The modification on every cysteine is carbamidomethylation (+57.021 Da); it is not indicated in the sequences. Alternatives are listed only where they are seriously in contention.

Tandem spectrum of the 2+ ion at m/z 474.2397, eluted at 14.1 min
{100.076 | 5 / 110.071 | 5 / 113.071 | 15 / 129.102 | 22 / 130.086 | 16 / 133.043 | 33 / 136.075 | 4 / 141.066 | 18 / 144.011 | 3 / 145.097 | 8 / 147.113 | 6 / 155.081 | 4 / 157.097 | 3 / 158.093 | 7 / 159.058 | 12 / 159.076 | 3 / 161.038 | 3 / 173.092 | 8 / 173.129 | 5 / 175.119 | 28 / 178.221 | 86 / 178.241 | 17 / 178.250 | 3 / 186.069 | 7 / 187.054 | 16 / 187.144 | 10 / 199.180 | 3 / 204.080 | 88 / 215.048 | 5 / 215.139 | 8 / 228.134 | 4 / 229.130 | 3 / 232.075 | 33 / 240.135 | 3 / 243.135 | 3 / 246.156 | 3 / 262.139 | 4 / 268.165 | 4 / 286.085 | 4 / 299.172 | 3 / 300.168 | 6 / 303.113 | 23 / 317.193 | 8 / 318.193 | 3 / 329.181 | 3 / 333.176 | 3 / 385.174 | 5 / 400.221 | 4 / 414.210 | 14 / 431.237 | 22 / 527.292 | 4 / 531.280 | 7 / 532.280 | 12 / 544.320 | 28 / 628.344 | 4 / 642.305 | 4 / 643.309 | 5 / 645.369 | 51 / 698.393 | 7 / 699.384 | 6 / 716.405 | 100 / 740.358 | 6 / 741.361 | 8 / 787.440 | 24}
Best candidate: CAATLNAAR, 0.99
Mods: only the fixed ones
Calculated mass: 946.4654 Da
Precursor error: -0.6 ppm
Matched intensity: 62%
Order not shown by the fragments: none
Fragment annotation: 133.043 [a1], 145.097 [int. AT-CO], 155.081 [int. AT-H2O], 158.093 [y1-NH3], 173.092 [int. AT], 175.119 [y1], 187.144 [int. TL-CO], 204.080 [a2], 215.139 [int. TL], 228.134 [int. LN], 229.130 [y2-NH3], 232.075 [b2], 246.156 [y2], 299.172 [int. LNA], 300.168 [y3-NH3], 303.113 [b3], 317.193 [y3], 329.181 [int. TLN], 400.221 [int. ATLN], 414.210 [y4-NH3], 431.237 [y4], 527.292 [y5-NH3], 544.320 [y5], 628.344 [y6-NH3], 645.369 [y6], 698.393 [y7-H2O], 699.384 [y7-NH3], 716.405 [y7], 787.440 [y8]

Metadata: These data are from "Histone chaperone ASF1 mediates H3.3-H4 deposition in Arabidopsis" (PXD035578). Origin (species): Arabidopsis thaliana. Experimental condition: strain: Col-0; method: IP-MS, 140 min gradient, Orbitrap. The proteins were cleaved with trypsin. The method of fragmentation was HCD.